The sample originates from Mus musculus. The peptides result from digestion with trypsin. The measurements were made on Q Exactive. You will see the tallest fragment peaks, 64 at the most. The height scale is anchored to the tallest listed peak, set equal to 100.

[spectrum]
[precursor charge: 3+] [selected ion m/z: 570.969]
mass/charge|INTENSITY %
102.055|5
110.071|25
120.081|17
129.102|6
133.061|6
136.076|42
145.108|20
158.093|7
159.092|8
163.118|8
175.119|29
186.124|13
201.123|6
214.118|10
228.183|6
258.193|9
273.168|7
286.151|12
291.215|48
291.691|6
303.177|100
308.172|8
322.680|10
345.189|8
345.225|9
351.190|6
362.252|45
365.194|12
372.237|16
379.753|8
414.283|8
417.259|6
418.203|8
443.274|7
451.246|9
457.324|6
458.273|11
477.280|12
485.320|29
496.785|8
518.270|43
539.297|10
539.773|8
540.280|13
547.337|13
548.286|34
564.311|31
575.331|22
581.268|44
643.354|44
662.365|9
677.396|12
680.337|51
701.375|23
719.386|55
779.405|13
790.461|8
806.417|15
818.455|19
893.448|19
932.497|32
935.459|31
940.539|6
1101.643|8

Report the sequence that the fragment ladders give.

Charge 3+ and m/z 570.969 put the neutral mass of the precursor at 1709.885 Da.

y series, read from the C-terminus, beginning at water plus a proton (19.018):
y1 175.119: +156.101 = R
y2 303.177: +128.058 = Q
y3 418.203: +115.026 = D
y4 581.268: +163.065 = Y
y5 680.337: +99.069 = V
y6 779.405: +99.068 = V
y7 893.448: +114.043 = N
Between the last y ion and the whole peptide (MH+): 817.44 = a gap that this step does not resolve

b ladder (N-terminus first), start = proton (1.007):
b1 308.172: +307.165 = Y with the terminal +144.10
b2 365.194: +57.022 = G
b4 575.331: +210.137 = a mass that would fit L/I + P
b5 662.365: +87.034 = S
b6 719.386: +57.021 = G
b7 818.455: +99.069 = V
b8 932.497: +114.042 = N

The steps fix (itraq4)-YG[210.137]SGVNVVYDQR, where a mass stands for residues that they leave open.

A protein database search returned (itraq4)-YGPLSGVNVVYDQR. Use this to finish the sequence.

210.137 Da is PL, whose residues add up to 210.137.
Calculated mass 1709.886 Da; observed 1709.885 Da.

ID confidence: 0.99
Fragment matches:
  175.12 y1
  303.18 y2
  418.20 y3
  581.27 y4
  680.34 y5
  779.41 y6
  893.45 y7
  308.17 b1
  365.19 b2
  575.33 b4
  662.37 b5
  719.39 b6
  818.46 b7
  932.50 b8
  158.09 y1-NH3
  286.15 y2-NH3
  701.38 b6-H2O
  547.34 a4
  790.46 a7
  186.12 int(VN-CO)
  201.12 int(LS)
  214.12 int(VN)
  136.08 imm. Y
  145.11 tag ion